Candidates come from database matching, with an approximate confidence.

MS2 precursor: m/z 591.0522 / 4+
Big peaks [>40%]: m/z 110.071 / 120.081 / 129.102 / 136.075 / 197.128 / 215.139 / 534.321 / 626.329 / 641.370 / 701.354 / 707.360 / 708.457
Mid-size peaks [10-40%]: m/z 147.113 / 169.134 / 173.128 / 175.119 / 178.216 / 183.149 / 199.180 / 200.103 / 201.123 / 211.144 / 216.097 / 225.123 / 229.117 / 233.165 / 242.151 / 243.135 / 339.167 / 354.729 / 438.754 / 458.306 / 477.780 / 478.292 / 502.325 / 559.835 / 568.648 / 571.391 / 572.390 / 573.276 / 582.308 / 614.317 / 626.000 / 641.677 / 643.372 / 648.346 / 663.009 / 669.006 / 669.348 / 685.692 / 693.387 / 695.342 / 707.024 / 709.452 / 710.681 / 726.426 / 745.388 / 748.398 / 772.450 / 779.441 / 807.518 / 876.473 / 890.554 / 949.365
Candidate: ELNEGDHDGLVDIM[+15.9949]VHLLAVR (99%)
PTMs: oxidation on M14
Molecular formula: C101H165N29O34S
Calculated monoisotopic mass: 2360.1794 Da
Precursor error: +0.1 ppm
Backbone bonds with an ion: 13 of 20
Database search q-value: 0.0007
Order not shown by the fragments: E1-L2, G5-D6, H7-D8, G9-L10, V11-D12, L18-V20
Annotation: 110.071 H immonium; 175.119 y_1; 215.139 a_2; 225.123 b_2-H2O; 243.135 b_2; 339.167 b_3-H2O; 354.729 y_6++; 458.306 y_4; 477.780 y_8++; 502.325 y_9-CH4SO++; 534.321 y_9++; 568.648 y_15+++; 571.391 y_5; 626.000 y_17+++; 641.370 y_11++; 669.006 y_18+++; 707.024 y_19+++; 708.457 y_6; 709.452 y_6 M+1; 726.426 y_13++; 807.518 y_7; 890.554 y_8-CH4SO; 949.365 b_9-H2O

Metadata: Sample conditions: run type: standard; material: synthetic tryptic peptide pool. Fragmentation by HCD; spectra measured on Orbitrap Fusion ETD. Source: synthetic peptides.